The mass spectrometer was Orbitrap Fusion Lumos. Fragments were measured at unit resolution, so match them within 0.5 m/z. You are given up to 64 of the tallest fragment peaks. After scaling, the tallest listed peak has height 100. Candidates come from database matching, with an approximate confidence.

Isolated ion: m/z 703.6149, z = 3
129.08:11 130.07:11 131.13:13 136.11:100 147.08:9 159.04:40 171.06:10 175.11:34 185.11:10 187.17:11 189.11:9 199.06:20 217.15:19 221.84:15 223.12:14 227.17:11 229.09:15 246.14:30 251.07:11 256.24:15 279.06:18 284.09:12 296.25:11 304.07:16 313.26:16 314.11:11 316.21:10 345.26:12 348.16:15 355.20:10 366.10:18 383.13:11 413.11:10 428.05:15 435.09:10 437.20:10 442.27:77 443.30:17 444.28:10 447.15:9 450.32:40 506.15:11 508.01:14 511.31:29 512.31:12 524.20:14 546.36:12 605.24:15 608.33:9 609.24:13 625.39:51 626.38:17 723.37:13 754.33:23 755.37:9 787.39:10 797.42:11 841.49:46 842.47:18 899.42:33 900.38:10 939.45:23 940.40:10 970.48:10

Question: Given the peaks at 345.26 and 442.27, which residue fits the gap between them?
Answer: gap=97.01; residue=proline (P); residue mass=97.05

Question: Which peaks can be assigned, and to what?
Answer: 175.11 [y1 +R], 246.14 [y2 +A], 345.26 [y3 +V], 442.27 [y4 +P], 221.84 [y4 2+], 609.24 [y5 +S[+79.9663]], 723.37 [y6 +N], 939.45 [y8 +SE], 159.04 [b2 +AS], 437.20 [b4 +YD], 524.20 [b5 +S], 229.09 [y2-NH3], 511.31 [y5-H3PO4], 625.39 [y6-H3PO4], 754.33 [y7-H3PO4], 841.49 [y8-H3PO4], 304.07 [b3-H2O], 506.15 [b5-H2O], 605.24 [b6-H2O], 131.13 [a2], 970.48 [y9-H3PO4 or y18-H3PO4 2+], 136.11 [imm. Y], 443.30 [y4 isotope], 512.31 [y5-H3PO4 isotope], 626.38 [y6-H3PO4 isotope], 755.37 [y7-H3PO4 isotope], 842.47 [y8-H3PO4 isotope], 940.40 [y8 isotope]

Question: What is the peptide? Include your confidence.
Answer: ASYDSVEDSSESENS[+79.9663]PVAR
Assignment confidence: almost certain